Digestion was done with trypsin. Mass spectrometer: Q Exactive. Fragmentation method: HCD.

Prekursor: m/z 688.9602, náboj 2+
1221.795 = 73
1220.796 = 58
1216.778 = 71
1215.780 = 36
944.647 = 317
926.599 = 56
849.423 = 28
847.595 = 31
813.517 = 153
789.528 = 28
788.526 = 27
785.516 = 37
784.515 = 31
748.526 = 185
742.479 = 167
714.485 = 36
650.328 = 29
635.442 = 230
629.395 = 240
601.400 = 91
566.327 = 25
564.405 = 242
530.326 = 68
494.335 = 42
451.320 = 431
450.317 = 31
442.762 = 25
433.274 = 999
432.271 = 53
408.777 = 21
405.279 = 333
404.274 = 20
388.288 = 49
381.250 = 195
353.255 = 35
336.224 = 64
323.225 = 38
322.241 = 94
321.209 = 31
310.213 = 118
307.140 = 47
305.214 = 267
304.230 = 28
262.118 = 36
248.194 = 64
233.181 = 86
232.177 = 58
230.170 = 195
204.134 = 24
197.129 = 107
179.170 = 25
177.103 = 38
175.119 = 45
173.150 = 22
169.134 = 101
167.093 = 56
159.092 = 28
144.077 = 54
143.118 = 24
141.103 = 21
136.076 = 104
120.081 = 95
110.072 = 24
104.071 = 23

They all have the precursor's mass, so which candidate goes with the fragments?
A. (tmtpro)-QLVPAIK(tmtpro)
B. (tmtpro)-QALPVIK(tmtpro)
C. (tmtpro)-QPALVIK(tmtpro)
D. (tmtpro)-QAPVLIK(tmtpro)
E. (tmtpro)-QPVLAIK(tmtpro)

The answer is E.

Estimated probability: 99%
Identified fragments: y1 451.32 | y2 564.41 | y3 635.44 | y4 748.53 | y5 847.60 | y6 944.65 | b1 433.27 | b2 530.33 | b3 629.40 | b4 742.48 | b5 813.52 | b6 926.60 | a1 405.28 | a3 601.40 | a4 714.49 | a5 785.52 | PV-CO internal 169.13 | PV internal 197.13 | PVL internal 310.21 | PVLA internal 381.25 | PVLAI internal 494.34 | tag ion 305.21